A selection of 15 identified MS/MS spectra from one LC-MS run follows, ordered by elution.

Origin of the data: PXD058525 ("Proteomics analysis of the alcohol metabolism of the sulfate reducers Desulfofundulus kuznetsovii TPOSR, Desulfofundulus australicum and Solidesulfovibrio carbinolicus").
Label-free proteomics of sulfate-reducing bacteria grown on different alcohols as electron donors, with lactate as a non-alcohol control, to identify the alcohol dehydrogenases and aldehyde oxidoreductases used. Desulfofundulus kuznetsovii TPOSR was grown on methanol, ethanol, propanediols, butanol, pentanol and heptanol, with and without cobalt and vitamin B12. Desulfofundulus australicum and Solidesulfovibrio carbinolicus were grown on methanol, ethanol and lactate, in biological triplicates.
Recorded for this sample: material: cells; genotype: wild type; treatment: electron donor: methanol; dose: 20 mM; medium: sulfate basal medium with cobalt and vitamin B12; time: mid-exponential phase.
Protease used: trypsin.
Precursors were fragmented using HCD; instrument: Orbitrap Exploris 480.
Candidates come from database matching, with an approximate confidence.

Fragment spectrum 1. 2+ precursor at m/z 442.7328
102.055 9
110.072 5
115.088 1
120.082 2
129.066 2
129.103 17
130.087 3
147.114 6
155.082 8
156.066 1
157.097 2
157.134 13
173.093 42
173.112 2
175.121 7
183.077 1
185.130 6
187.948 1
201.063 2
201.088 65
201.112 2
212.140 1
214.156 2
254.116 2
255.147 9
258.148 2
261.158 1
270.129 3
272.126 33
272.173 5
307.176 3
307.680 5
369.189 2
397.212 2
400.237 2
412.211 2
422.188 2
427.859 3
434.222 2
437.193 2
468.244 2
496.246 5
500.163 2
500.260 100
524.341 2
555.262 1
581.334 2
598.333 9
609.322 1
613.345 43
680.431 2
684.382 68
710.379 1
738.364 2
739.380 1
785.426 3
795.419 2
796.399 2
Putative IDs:
1) AEALGGNPR (confidence 90%)
Mass error: -0.1 ppm
Explained intensity: 79%
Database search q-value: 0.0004
Annotated peaks:
- y1 +R, 175.121
- y2 +P, 272.173
- y5 +GGN, 500.260
- y6 +L, 613.345
- y6²⁺, 307.176
- y7 +A, 684.382
- b2 +AE, 201.088
- b3 +A, 272.126
- y2-NH3, 255.147
- y3-NH3, 369.189
- y8-H2O, 795.419
- y8-NH3, 796.399
- b2-H2O, 183.077
- b3-H2O, 254.116
- a2, 173.093
- precursor-NH3²⁺, 434.222
- internal AL-CO, 157.134
- internal AL, 185.130
- Imm-E, 102.055

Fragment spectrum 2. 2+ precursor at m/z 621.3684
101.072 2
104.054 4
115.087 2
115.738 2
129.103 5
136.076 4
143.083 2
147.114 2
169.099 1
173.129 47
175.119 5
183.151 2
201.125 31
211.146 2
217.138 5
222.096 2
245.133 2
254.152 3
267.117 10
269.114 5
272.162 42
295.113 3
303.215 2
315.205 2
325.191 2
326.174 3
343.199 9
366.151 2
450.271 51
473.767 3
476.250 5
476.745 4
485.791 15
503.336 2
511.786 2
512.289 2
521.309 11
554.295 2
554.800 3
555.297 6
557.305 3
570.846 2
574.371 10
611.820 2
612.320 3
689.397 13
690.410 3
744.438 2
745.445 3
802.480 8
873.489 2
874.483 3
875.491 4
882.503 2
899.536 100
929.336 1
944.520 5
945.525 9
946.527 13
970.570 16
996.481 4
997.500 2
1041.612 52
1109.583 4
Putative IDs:
1) TVAAPLDATVKR (confidence 99%)
Mass error: +6.7 ppm
Explained intensity: 76%
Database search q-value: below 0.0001
Annotated peaks:
- y1 +R, 175.119
- y2 +K, 303.215
- y4 +TV, 503.336
- y5 +A, 574.371
- y6 +D, 689.397
- y7 +L, 802.480
- y8 +P, 899.536
- y8²⁺, 450.271
- y9 +A, 970.570
- y9²⁺, 485.791
- y10 +A, 1041.612
- y10²⁺, 521.309
- y11²⁺ +V, 570.846
- b2 +TV, 201.125
- b3 +A, 272.162
- b4 +A, 343.199
- y8-NH3, 882.503
- b3-H2O, 254.152
- b4-H2O, 325.191
- a2, 173.129
- a4, 315.205
- internal AA-CO, 115.087
- internal AA, 143.083
- internal AP, 169.099
- internal PL-CO, 183.151
- internal PL, 211.146
- internal PLD, 326.174
Probable second peptide in the scan: MYAEAERLGAK, 2+, precursor 619.82. Ions: y1 147.114, b2 295.113, b3 366.151, y7 744.438, y8 873.489, y9 944.520

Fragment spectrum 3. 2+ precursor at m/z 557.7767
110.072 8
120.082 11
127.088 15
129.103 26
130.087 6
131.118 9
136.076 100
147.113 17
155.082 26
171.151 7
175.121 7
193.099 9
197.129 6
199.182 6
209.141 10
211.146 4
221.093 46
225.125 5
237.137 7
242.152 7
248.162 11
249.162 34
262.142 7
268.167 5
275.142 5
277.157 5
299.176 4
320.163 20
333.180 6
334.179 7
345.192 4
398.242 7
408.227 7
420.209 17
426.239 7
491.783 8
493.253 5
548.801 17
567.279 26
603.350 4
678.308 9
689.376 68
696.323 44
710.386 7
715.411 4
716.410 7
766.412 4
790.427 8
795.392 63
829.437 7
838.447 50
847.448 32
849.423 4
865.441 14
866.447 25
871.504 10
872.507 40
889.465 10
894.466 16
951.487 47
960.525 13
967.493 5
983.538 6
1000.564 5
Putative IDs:
1) YGVVEFSADK (confidence 99%)
Mass error: +4.1 ppm
Explained intensity: 46%
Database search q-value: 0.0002
Annotated peaks:
- y1 +K, 147.113
- y2 +D, 262.142
- y3 +A, 333.180
- y4 +S, 420.209
- y5 +F, 567.279
- y6 +E, 696.323
- y7 +V, 795.392
- y8 +V, 894.466
- y9 +G, 951.487
- b2 +YG, 221.093
- b3 +V, 320.163
- y1-H2O, 129.103
- y1-NH3, 130.087
- y5-H2O²⁺, 275.142
- y6-H2O, 678.308
- a2, 193.099
- Imm-F, 120.082
- Imm-Y, 136.076
Probable second peptide in the scan: GPLGTPVGGGFR, 2+, precursor 557.81. Ions: b2 155.082, y1 175.121, b3 268.167, b5 426.239, y5 493.253, y7 689.376, y8 790.427, y9 847.448, y10 960.525

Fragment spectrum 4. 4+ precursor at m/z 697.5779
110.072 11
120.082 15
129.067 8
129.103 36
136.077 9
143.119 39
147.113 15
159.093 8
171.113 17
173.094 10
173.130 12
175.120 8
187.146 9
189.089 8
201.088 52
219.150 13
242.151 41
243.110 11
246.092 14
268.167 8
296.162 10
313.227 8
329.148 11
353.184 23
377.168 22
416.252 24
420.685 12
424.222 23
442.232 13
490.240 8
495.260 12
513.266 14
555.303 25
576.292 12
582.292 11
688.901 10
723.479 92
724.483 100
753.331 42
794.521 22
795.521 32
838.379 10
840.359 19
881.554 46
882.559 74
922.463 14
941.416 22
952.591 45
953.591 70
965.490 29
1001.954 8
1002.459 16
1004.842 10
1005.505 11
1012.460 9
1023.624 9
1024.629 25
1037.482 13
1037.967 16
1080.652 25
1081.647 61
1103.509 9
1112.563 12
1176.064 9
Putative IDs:
1) AGLVGANMADIVHPDDQAATSPDDNHR (confidence 90%)
Mass error: +5.3 ppm
Explained intensity: 17%
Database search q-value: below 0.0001
Annotated peaks:
- y1 +R, 175.120
- y6, 753.331
- y6²⁺, 377.168
- y7 +S, 840.359
- y7²⁺, 420.685
- y8 +T, 941.416
- y9 +A, 1012.460
- y18²⁺, 1001.954
- y19²⁺ +A, 1037.482
- b2 +AG, 129.067
- b3 +L, 242.151
- b12, 1112.563
- Imm-H, 110.072
- y18²⁺+i, 1002.459
Probable second peptide in the scan: EALGAASAPPVALVK, 2+, precursor 697.41. Ions: y1 147.113, b2 201.088, b5 442.232, b6 513.266, y7 723.479, y8 794.521, y9 881.554, y10 952.591, y11 1023.624, y12 1080.652

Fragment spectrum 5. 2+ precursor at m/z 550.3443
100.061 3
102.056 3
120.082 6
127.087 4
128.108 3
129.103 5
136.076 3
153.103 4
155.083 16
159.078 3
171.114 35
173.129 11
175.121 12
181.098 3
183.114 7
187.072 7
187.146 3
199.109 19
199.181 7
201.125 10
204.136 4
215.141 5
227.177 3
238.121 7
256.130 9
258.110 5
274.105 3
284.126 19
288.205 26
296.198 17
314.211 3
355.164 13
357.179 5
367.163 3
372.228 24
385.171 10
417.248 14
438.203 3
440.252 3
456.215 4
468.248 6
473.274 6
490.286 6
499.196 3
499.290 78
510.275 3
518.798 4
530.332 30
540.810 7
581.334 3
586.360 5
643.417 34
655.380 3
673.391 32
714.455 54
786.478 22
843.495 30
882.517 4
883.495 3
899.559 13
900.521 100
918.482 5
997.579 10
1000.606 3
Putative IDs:
1) VTLLSLTPAGK (confidence 99%)
Mass error: +8.3 ppm
Explained intensity: 20%
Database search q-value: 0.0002
Annotated peaks:
- y2 +GK, 204.136
- y4 +PA, 372.228
- y5 +T, 473.274
- y6 +L, 586.360
- y7 +S, 673.391
- y8 +L, 786.478
- y9 +L, 899.559
- y10 +T, 1000.606
- b2 +VT, 201.125
- b3 +L, 314.211
- y1-H2O, 129.103
- y7-H2O, 655.380
- b2-H2O, 183.114
- b3-H2O, 296.198
- a2, 173.129
Probable second peptide in the scan: TPGEALLELR, 2+, precursor 549.82. Ions: y1 175.121, b2 199.109, b3 256.130, y2 288.205, b4 385.171, y3 417.248, b5 456.215, y4 530.332, y5 643.417, y6 714.455, y7 843.495, y8 900.521, y9 997.579

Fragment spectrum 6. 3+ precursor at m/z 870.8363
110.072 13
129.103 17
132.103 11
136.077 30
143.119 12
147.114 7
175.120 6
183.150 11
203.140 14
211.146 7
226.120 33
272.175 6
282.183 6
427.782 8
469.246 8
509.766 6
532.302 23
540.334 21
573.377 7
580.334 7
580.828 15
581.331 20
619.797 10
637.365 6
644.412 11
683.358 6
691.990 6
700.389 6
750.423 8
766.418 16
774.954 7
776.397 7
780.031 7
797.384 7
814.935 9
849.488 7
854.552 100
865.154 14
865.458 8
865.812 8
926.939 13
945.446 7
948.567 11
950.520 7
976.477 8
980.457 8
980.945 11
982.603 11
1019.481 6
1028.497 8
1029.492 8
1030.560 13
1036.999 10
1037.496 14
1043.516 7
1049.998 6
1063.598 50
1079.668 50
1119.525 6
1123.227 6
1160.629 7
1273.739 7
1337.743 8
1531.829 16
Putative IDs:
1) LTHRLEVVDPLSGNPQPLAVVVTR (confidence 99%)
Mass error: +8.3 ppm
Explained intensity: 62%
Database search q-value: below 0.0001
Annotated peaks:
- y1 +R, 175.120
- y5, 573.377
- y6 +A, 644.412
- y8 +PL, 854.552
- y8²⁺, 427.782
- y9 +Q, 982.603
- y10 +P, 1079.668
- y10²⁺, 540.334
- y13 +SGN, 1337.743
- b6, 750.423
- b7 +V, 849.488
- b8 +V, 948.567
- b9 +D, 1063.598
- b9²⁺, 532.302
- b10 +P, 1160.629
- b10²⁺, 580.828
- b11 +L, 1273.739
- b11²⁺, 637.365
- b14 +SGN, 1531.829
- b14²⁺, 766.418
- b15²⁺ +P, 814.935
- b13-H2O²⁺, 700.389
- precursor-NH3³⁺, 865.154
- internal PL-CO, 183.150
- internal PL, 211.146
- internal PQ, 226.120
- internal PLA, 282.183
- internal PLSGN, 469.246
- Imm-H, 110.072
- b10²⁺+i, 581.331

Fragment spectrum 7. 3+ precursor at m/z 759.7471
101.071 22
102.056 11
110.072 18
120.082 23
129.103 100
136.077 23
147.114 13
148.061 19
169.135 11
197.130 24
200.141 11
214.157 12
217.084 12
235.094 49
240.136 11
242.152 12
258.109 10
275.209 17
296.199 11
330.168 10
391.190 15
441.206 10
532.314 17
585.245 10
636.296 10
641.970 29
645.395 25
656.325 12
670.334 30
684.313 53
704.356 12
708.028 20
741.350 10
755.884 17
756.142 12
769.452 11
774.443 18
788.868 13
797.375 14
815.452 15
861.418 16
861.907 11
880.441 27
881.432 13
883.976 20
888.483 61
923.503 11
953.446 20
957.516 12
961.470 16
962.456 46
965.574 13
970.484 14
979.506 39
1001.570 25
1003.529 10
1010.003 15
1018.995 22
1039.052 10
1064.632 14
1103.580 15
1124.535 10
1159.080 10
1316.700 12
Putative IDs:
1) GFHENVPVVPVVIEKAEVVSE (confidence 90%)
Mass error: +6.2 ppm
Explained intensity: 24%
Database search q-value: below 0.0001
Annotated peaks:
- y1 +E, 148.061
- y2 +S, 235.094
- y9, 1003.529
- b5, 585.245
- b6 +V, 684.313
- b7²⁺ +P, 391.190
- b8 +V, 880.441
- b9 +V, 979.506
- y2-H2O, 217.084
- internal VPV, 296.199
- Imm-E, 102.056
- Imm-H, 110.072
- Imm-F, 120.082

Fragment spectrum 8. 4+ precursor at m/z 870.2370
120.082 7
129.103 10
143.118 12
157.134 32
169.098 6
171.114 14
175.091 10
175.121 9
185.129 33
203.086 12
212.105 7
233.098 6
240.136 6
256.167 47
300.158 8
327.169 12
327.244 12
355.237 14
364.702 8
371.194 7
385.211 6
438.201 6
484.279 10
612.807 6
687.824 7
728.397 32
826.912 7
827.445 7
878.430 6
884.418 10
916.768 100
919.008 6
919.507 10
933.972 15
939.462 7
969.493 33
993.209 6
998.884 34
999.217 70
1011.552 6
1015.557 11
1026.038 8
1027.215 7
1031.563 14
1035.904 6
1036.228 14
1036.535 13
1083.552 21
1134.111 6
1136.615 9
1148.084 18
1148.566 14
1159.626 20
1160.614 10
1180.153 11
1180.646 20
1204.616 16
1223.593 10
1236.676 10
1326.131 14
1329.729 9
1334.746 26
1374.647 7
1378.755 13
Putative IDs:
1) AIAVEPAASPVLSGGKPGPHAIQGIGAGFVPEVLDR (confidence 90%)
Mass error: +11.8 ppm
Explained intensity: 50%
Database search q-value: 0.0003
Annotated peaks:
- y1 +R, 175.121
- y6, 728.397
- y6²⁺, 364.702
- y9 +GFV, 1031.563
- y11 +GA, 1159.626
- y13 +GI, 1329.729
- y20²⁺, 1015.557
- y23²⁺ +GGK, 1136.615
- y24²⁺ +S, 1180.153
- y25²⁺ +L, 1236.676
- y27²⁺ +PV, 1334.746
- y31³⁺, 998.884
- b2 +AI, 185.129
- b3 +A, 256.167
- b4 +V, 355.237
- b5 +E, 484.279
- b20²⁺, 919.008
- a2, 157.134
- a4, 327.244
- internal PAA, 240.136
- internal AVE, 300.158
- internal PAAS, 327.169
- Imm-F, 120.082
- b20²⁺+i, 919.507
- y31³⁺+i, 999.217
- y24²⁺+i, 1180.646

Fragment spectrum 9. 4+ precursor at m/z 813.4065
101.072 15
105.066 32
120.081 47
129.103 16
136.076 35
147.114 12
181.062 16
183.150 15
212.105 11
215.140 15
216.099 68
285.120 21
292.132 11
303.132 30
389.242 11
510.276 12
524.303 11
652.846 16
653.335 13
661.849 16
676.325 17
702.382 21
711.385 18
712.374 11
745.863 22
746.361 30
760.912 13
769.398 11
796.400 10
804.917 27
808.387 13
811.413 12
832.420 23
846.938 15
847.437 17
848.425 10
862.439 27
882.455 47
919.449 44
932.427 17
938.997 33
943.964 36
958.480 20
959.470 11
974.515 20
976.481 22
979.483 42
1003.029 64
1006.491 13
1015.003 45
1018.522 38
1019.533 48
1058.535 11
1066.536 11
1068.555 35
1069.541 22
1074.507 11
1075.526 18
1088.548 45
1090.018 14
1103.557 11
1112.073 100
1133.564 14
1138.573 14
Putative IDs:
1) QTYINIDQVFAAYDANGDGKITKEEFTAK (confidence 90%)
Mass error: +4.3 ppm
Explained intensity: 33%
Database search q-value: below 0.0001
Annotated peaks:
- y1 +K, 147.114
- y13²⁺, 712.374
- y14²⁺ +N, 769.398
- y15²⁺ +A, 804.917
- y16²⁺ +D, 862.439
- y17²⁺ +Y, 943.964
- y18²⁺ +A, 979.483
- y18³⁺, 653.335
- y19²⁺ +A, 1015.003
- y20²⁺ +F, 1088.548
- b7, 848.425
- b8 +Q, 976.481
- b9 +V, 1075.526
- y1-H2O, 129.103
- y15-NH3²⁺, 796.400
- y19-NH3²⁺, 1006.491
- b2-H2O, 212.105
- b8-H2O, 958.480
- b8-NH3, 959.470
- b9-NH3, 1058.535
- a1, 101.072
- Imm-F, 120.081
- Imm-Y, 136.076
Probable second peptide in the scan: KEGILHAVAQMGSVVSGVTEAAER, 3+, precursor 813.76. Ions: y6 676.325, y8 832.420, y9 919.449, y10 1018.522

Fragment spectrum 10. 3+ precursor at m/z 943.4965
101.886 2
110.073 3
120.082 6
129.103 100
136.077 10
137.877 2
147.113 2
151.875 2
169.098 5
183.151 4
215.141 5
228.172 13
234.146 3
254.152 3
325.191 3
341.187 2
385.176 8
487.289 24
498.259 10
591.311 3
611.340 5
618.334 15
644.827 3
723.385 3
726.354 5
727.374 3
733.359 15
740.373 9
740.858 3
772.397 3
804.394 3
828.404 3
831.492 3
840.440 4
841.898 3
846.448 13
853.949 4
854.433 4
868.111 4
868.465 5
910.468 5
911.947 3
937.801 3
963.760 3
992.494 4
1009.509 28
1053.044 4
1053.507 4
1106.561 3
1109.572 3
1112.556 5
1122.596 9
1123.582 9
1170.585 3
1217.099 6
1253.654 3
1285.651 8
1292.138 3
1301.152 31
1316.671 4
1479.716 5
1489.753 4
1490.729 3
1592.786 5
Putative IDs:
1) VKPATDIIEKEDGFYIYLDMPGVSK (confidence 99%)
Mass error: +11.4 ppm
Explained intensity: 72%
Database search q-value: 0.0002
Annotated peaks:
- y1 +K, 147.113
- y2 +S, 234.146
- y5 +PGV, 487.289
- y6 +M, 618.334
- y7 +D, 733.359
- y8 +L, 846.448
- y9 +Y, 1009.509
- y10 +I, 1122.596
- y11 +Y, 1285.651
- y13 +GF, 1489.753
- y21²⁺, 1217.099
- y23²⁺ +PA, 1301.152
- b2 +VK, 228.172
- b14²⁺, 772.397
- b15²⁺ +Y, 853.949
- b16²⁺ +I, 910.468
- y1-H2O, 129.103
- y9-NH3, 992.494
- y23-H2O²⁺, 1292.138
- precursor-NH3³⁺, 937.801
- internal PA, 169.098
- internal PGV, 254.152
- internal PGVS, 341.187
- internal PATD, 385.176
- internal PATDI, 498.259
- internal PATDII, 611.340
- Imm-F, 120.082
- Imm-Y, 136.077

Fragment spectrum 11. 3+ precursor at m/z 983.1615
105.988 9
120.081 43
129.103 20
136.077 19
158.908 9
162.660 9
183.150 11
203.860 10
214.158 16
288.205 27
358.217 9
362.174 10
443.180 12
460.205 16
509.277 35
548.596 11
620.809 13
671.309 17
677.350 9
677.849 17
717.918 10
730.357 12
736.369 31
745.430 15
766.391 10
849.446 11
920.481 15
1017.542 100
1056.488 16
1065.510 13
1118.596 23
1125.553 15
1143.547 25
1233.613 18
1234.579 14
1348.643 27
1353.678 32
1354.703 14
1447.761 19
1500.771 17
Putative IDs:
1) LYDAANHLSASPIFVDDTPAITTMDLR (confidence 90%)
Mass error: +6.6 ppm
Explained intensity: 62%
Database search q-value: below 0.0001
Annotated peaks:
- y2 +LR, 288.205
- y6, 736.369
- y7 +I, 849.446
- y8 +A, 920.481
- y9 +P, 1017.542
- y9²⁺, 509.277
- y10 +T, 1118.596
- y11 +D, 1233.613
- y12 +D, 1348.643
- b11, 1143.547
- b12²⁺ +P, 620.809
- b13 +I, 1353.678
- b13²⁺, 677.350
- b14 +F, 1500.771
- b11-H2O, 1125.553
- internal FVD, 362.174
- Imm-F, 120.081
- Imm-Y, 136.077

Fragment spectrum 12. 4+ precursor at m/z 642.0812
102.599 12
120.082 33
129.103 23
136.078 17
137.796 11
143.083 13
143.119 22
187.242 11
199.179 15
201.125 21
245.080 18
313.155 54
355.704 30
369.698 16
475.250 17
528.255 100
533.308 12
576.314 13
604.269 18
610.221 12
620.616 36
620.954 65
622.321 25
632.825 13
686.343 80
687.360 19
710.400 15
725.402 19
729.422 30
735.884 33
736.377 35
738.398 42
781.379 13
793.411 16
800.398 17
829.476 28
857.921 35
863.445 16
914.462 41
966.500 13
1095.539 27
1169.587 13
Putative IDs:
1) QRENPLLDEVGAYFAHHLAEAGK (confidence 90%)
Mass error: +7.2 ppm
Explained intensity: 55%
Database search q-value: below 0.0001
Annotated peaks:
- y5, 475.250
- y7 +HL, 725.402
- y11²⁺, 622.321
- y13²⁺ +GA, 686.343
- y14²⁺ +V, 735.884
- y15²⁺ +E, 800.398
- y16²⁺ +D, 857.921
- y17²⁺ +L, 914.462
- b4, 528.255
- b5²⁺ +P, 313.155
- b6 +L, 738.398
- b6²⁺, 369.698
- b8 +LD, 966.500
- b9 +E, 1095.539
- y1-H2O, 129.103
- a6, 710.400
- Imm-F, 120.082
- Imm-Y, 136.078

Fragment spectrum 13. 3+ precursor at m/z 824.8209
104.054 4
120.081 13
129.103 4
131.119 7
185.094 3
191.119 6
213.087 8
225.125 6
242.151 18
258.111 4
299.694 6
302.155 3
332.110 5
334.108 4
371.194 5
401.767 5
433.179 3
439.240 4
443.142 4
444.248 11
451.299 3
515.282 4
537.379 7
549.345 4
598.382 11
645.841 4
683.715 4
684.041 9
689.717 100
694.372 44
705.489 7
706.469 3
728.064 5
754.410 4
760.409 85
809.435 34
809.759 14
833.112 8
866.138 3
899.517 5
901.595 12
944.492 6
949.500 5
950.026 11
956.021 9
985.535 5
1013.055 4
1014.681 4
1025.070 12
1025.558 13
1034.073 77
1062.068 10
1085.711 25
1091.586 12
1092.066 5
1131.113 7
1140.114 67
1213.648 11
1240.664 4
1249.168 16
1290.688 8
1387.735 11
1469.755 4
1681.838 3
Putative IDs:
1) KPVVIPAPVLAPPMISYALAPAEK (confidence 90%)
Mass error: +7.4 ppm
Explained intensity: 20%
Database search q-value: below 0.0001
Annotated peaks:
- y4, 444.248
- y5 +A, 515.282
- y9, 949.500
- y12 +PMI, 1290.688
- y12²⁺, 645.841
- y13 +P, 1387.735
- y13²⁺, 694.372
- y20²⁺, 1025.070
- b5, 537.379
- b8²⁺ +PAP, 401.767
- b9 +V, 901.595
- b9²⁺, 451.299
- b10 +L, 1014.681
- b11 +A, 1085.711
- y1-H2O, 129.103
- Imm-M, 104.054

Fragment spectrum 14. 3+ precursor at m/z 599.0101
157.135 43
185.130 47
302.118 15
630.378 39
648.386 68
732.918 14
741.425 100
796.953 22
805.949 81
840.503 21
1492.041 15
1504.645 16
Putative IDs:
1) ALEWGERIPLGVLWR (confidence 90%)
Mass error: +8.0 ppm
Explained intensity: 90%
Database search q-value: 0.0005
Annotated peaks:
- y5, 630.378
- y7 +PL, 840.503
- y11²⁺, 648.386
- y12²⁺ +W, 741.425
- y13²⁺ +E, 805.949
- b2 +AL, 185.130
- y12-NH3²⁺, 732.918
- y13-H2O²⁺, 796.953
- a2, 157.135

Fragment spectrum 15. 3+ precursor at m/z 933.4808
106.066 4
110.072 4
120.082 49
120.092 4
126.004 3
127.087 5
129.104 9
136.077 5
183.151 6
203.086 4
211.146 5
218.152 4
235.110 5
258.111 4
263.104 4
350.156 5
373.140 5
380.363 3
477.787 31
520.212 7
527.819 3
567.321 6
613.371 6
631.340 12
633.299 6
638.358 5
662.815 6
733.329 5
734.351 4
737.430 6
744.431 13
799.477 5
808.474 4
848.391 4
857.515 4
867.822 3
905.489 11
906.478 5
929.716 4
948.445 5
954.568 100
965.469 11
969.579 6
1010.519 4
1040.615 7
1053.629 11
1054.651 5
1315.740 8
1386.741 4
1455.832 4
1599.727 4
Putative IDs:
1) AMFSTLTNVNFDAADFVPLINEAVAK (confidence 90%)
Mass error: +7.5 ppm
Explained intensity: 71%
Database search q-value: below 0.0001
Annotated peaks:
- y2 +AK, 218.152
- y6, 631.340
- y7 +I, 744.431
- y8 +L, 857.515
- y9 +P, 954.568
- y9²⁺, 477.787
- y10 +V, 1053.629
- y12 +DF, 1315.740
- b2 +AM, 203.086
- b3 +F, 350.156
- b9, 965.469
- y1-H2O, 129.104
- b7-H2O, 734.351
- b8-H2O, 848.391
- b9-NH3, 948.445
- internal PL-CO, 183.151
- internal PL, 211.146
- internal FS, 235.110
- internal DAA, 258.111
- internal FD, 263.104
- internal DAAD, 373.140
- internal PLINE, 567.321
- internal PLINEA, 638.358
- Imm-F, 120.082